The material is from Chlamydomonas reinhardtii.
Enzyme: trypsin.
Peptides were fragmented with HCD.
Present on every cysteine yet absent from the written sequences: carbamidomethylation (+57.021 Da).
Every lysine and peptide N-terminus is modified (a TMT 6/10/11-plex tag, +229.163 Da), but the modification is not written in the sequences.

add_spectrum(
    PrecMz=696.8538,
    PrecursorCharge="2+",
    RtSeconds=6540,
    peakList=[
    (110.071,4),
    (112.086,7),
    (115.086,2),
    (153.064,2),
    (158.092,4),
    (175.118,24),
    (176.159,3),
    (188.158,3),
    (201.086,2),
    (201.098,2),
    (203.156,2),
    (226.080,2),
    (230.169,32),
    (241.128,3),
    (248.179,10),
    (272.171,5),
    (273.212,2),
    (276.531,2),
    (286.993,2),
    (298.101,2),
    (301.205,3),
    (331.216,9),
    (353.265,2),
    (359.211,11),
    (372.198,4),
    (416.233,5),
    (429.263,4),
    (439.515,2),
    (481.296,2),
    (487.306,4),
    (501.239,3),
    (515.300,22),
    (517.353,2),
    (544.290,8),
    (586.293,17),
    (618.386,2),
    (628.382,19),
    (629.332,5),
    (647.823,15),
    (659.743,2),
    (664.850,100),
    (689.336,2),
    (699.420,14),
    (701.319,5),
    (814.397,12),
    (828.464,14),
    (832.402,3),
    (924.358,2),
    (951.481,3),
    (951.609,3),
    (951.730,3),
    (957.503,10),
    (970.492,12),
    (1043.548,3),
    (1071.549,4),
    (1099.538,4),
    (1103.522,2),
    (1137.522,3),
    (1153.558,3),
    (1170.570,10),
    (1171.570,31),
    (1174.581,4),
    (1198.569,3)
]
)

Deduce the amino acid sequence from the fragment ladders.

Precursor m/z = 696.8538, charge = 2+, neutral mass = 1391.693 Da.

Reading from the N-terminal end, the b series starts at a proton (1.007):
b1 359.211: +358.204 = E with the terminal +229.16
b2 416.233: +57.022 = G
b3 515.300: +99.067 = V
b4 628.382: +113.082 = L/I
b5 699.420: +71.038 = A
b6 828.464: +129.044 = E
b7 957.503: +129.039 = E
b8 1071.549: +114.046 = N
What remains between the final b ion and the whole peptide (MH+, less water)? 303.14 = possibly M(+15.99) + R (order not shown)

These steps get as far as EGVLAEEN<gap 303.14>, leaving the gaps open. L = Leu or Ile.

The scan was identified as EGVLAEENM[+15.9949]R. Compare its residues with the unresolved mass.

The gap of 303.14 is M[+15.9949]R, calculated 303.137.
The whole peptide comes to 1391.692 Da, against 1391.693 measured.

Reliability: confident
Ions assigned: prec-CH4SO++ = 664.850 | tag ion = 230.169 | y1 = 175.118 | b3 = 515.300 | b4 = 628.382 | b5 = 699.420 | b6 = 828.464 | y9-CH4SO = 970.492 | y7-CH4SO = 814.397 | b1 = 359.211 | b7 = 957.503 | a1 = 331.216 | immonium R-NH3 = 112.086 | y6-CH4SO = 701.319 | b2 = 416.233 | y1-NH3 = 158.092 | a3 = 487.306 | y3-CH4SO = 372.198 | b8 = 1071.549 | a8 = 1043.548 | y4-CH4SO = 501.239